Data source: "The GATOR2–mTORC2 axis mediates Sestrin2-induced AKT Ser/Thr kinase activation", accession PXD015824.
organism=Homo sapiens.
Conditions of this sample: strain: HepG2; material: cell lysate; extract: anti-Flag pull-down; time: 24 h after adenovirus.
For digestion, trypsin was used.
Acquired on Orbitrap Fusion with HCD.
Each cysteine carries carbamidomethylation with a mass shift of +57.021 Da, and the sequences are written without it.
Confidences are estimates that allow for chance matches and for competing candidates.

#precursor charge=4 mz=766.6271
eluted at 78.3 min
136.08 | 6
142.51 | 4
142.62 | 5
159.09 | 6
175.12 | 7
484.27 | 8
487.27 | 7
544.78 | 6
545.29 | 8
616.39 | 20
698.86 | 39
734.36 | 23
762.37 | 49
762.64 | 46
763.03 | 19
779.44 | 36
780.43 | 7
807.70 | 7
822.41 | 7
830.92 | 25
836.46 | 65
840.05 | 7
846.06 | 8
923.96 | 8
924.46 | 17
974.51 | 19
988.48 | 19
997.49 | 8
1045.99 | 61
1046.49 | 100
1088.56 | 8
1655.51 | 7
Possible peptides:
  RGAQAPPTFRAQDYTWEDHGYSLIQR 90%
Modified residues: none
Elemental formula: C136H199N41O41
Calculated mass: 3062.4747 Da
Mass error: +1.5 ppm
Matched intensity: 75%
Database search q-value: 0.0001
Protein match: Sestrin-2 (SESN2, P58004)
Species: Homo sapiens
Order taken from the database: R1-A5, P6-T8, F9-D13, Y14-T15, S22-Q25
Matched peaks: immonium Y 136.08, immonium W 159.09, y(1) 175.12, b(5) 484.27, y(8)++ 487.27, y(9)++ 544.78, y(5) 616.39, b(13)++ 698.86, y(18)+++ 762.37, y(6) 779.44, b(15)-NH3++ 822.41, b(15)++ 830.92, y(7) 836.46, b(16)++ 923.96, b(16)++ isotope 924.46, b(17)++ 988.48, b(18)++ 1045.99, b(18)++ isotope 1046.49, y(9) 1088.56